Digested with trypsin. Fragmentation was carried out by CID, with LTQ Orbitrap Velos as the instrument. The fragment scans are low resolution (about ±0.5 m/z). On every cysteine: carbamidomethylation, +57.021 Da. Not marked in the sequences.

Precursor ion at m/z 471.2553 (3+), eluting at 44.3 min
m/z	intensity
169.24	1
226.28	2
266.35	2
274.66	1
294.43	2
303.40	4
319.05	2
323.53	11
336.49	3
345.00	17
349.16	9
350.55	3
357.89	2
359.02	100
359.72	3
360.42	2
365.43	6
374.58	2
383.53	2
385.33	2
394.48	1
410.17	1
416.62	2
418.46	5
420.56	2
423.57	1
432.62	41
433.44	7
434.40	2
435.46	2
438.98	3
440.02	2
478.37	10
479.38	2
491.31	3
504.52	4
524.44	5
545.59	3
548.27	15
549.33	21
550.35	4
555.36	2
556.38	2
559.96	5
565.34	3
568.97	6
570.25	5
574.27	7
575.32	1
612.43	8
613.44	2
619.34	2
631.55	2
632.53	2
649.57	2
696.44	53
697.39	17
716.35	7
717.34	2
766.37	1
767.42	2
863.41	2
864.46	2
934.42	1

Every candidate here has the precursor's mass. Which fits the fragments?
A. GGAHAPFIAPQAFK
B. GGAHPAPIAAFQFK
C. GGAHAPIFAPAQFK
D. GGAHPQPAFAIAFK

Answer D: GGAHPQPAFAIAFK. Matched b and y ions stand at 10 for A, 9 for B, 8 for C and 22 for D.

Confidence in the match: fairly confident, 90%
Labelled peaks: 359.02 [b8(2+)], 696.44 [y6], 432.62 [b9(2+) or y8(2+)], 549.33 [y5], 697.39 [y6+i], 548.27 [b6], 323.53 [b7(2+)], 478.37 [y4], 716.35 [b8], 524.44 [b11(2+)], 559.96 [b12(2+)], 550.35 [y5+i], 864.46 [y8], 649.57 [y12(2+)], 717.34 [b8+i], 479.38 [y4+i], 767.42 [y7], 863.41 [b9]